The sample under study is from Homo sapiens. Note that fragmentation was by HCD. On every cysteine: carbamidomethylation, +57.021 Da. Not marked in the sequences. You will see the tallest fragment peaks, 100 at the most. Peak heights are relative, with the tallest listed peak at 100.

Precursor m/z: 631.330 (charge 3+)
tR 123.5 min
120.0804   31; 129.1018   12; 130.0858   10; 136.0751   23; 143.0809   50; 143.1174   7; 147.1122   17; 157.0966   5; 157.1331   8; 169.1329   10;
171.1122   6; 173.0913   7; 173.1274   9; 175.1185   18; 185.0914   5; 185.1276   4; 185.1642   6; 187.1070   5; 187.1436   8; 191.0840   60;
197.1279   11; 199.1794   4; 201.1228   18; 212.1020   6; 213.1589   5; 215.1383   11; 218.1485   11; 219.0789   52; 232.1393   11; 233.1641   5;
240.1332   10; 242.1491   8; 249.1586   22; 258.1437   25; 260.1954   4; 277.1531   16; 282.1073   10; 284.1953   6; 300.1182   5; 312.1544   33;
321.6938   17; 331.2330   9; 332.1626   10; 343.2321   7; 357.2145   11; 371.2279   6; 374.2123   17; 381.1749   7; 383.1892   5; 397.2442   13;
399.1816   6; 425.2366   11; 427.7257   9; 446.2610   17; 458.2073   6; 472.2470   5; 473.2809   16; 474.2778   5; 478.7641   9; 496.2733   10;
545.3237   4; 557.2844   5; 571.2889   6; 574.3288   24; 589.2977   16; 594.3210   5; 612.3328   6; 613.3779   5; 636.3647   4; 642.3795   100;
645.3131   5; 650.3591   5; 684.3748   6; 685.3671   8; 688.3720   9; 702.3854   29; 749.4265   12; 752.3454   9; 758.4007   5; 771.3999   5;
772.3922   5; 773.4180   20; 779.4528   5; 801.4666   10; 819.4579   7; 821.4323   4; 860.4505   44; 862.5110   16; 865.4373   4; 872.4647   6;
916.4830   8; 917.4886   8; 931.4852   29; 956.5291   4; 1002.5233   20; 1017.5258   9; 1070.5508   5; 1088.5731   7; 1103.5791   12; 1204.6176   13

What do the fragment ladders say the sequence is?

The precursor, m/z 631.330 with charge state 3+, has neutral mass 1890.968 Da.

Reading the y ions from the C-terminus, with water plus a proton (19.018) as the start:
y1 147.1122: +128.0944 = K
y2 218.1485: +71.0363 = A
y3 331.2330: +113.0845 = L/I
y4 446.2610: +115.0280 = D
y5 545.3237: +99.0627 = V
y6 642.3795: +97.0558 = P
y7 773.4180: +131.0385 = M
y8 860.4505: +87.0325 = S
y9 931.4852: +71.0347 = A
y10 1002.5233: +71.0381 = A
y11 1103.5791: +101.0558 = T
y12 1204.6176: +101.0385 = T
Interval from the last y ion to the full peptide (MH+): 687.36 = a gap, not read here

b fragments, read from the N-terminus, starting with one proton (1.007):
b2 219.0789: +218.0716 = possibly A + M(+15.99), or M + S (order not shown)
b3 332.1626: +113.0837 = L/I
b? 589.2977: +257.1351 = possibly A + W, or E + K, or R + T (order not shown)
b? 688.3720: +99.0743 = V

Putting the steps together: <218.0716>L<257.1351>VTTAASMPVDLAK. This is not a full sequence. Any L could be I.

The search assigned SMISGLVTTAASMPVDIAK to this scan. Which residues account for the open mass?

218.0716 = SM (calculated 218.073)
257.1351 = SGL (calculated 257.138)
Calculated mass 1890.979 Da; observed 1890.968 Da.

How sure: 0.99
Fragment ions:
y1 +K 147.1122
y2 +A 218.1485
y3 +I 331.2330
y4 +D 446.2610
y5 +V 545.3237
y6 +P 642.3795
y6^2 321.6938
y7 +M 773.4180
y8 +S 860.4505
y9 +A 931.4852
y10 +A 1002.5233
y11 +T 1103.5791
y12 +T 1204.6176
b2 +SM 219.0789
b3 +I 332.1626
b6 +SGL 589.2977
b7 +V 688.3720
y1-H2O 129.1018
y1-NH3 130.0858
y2-NH3 201.1228
b5-H2O 458.2073
b6-H2O 571.2889
b8-H2O 771.3999
a2 191.0840
int. AA 143.0809
int. GL-CO 143.1174
int. IA-CO 157.1331
int. PV-CO 169.1329
int. GL 171.1122
int. TA 173.0913
int. IA 185.1276
int. LV-CO 185.1642
int. PV 197.1279
int. LV 213.1589
int. ISG-H2O 240.1332
int. ISG 258.1437
int. PVD 312.1544
int. SGLV 357.2145
int. ISGL 371.2279
int. PVDI 425.2366
int. PVDIA 496.2733